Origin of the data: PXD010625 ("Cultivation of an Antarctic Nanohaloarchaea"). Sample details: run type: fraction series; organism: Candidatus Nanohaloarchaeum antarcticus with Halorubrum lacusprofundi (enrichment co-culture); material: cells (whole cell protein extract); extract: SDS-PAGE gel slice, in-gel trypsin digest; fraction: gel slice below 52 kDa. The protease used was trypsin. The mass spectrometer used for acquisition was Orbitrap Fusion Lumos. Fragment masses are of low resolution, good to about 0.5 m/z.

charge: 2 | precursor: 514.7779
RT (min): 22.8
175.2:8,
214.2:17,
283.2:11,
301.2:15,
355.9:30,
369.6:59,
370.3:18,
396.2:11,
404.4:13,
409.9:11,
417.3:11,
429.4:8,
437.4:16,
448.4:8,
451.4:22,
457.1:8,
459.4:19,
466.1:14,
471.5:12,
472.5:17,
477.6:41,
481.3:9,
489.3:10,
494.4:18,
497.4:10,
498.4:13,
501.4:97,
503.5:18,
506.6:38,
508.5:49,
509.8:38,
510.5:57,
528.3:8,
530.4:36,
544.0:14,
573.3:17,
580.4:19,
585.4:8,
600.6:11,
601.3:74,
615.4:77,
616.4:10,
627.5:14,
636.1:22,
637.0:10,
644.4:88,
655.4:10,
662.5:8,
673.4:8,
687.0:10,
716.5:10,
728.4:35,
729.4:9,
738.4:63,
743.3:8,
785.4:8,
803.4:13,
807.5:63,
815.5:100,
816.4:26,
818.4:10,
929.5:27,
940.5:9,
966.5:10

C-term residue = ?
Arginine (R)

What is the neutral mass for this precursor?
Computed: 1027.541 Da. Method: (m/z − 1.00728) × 2.

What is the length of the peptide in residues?
Residues: 10.

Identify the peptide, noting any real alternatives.
VNSLNPGATR
Match confidence: 99%

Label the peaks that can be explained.
175.2	y1
501.4	y5
615.4	y6
728.4	y7
815.5	y8
929.5	y9
214.2	b2
301.2	b3
528.3	b5
283.2	b3-H2O
396.2	b4-H2O
506.6	p-NH3²⁺
616.4	y6 iso1
729.4	y7 iso1
816.4	y8 iso1